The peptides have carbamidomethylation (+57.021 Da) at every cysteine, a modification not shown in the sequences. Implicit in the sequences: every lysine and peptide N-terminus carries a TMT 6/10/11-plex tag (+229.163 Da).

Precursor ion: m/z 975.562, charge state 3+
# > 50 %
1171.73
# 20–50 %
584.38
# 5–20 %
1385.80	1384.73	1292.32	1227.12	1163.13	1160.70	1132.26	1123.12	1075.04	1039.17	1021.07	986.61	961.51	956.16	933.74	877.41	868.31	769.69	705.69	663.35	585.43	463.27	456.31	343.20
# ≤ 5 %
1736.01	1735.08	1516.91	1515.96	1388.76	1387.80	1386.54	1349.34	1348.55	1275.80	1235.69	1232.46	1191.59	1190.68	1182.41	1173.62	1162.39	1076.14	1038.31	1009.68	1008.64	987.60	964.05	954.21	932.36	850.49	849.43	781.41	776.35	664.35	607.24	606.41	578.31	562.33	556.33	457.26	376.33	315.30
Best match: LLQPPAPIMPLDTNWPLLTVSK, carrying a sodium ion in place of a proton (+21.982 Da) at an undetermined site (0.90)
Protein: Coatomer subunit alpha (Copa, Q8CIE6)
Location: 794-815
Taxon: Mus musculus
Ions assigned: 376.33 y1; 463.27 y2; 562.33 y3; 663.35 y4; 776.35 y5; 986.61 y7; 1387.80 y10; 1735.08 y13; 933.74 y14++; 343.20 b1; 456.31 b2; 584.38 b3; 849.43 b6; 1190.68 b9; 769.69 b12++; 877.41 b14++; 1075.04 b17++; 1227.12 y20-NH3++; 315.30 a1; 556.33 a3; 868.31 y13++ or b14-H2O++; 1123.12 y18++ or b18-H2O++; 457.26 b2 isotope; 585.43 b3 isotope; 850.49 b6 isotope; 987.60 y7 isotope

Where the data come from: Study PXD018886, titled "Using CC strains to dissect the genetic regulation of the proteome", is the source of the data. This one is from Mus musculus. Sample conditions: material: liver; strain: Collaborative Cross inbred strains (mixed); mixed: 10 Collaborative Cross mice of both sexes plus pooled reference channel. Cleaved with trypsin. Note that the data were acquired on Orbitrap Fusion Lumos with CID fragmentation. Fragment tolerance: 0.5 m/z.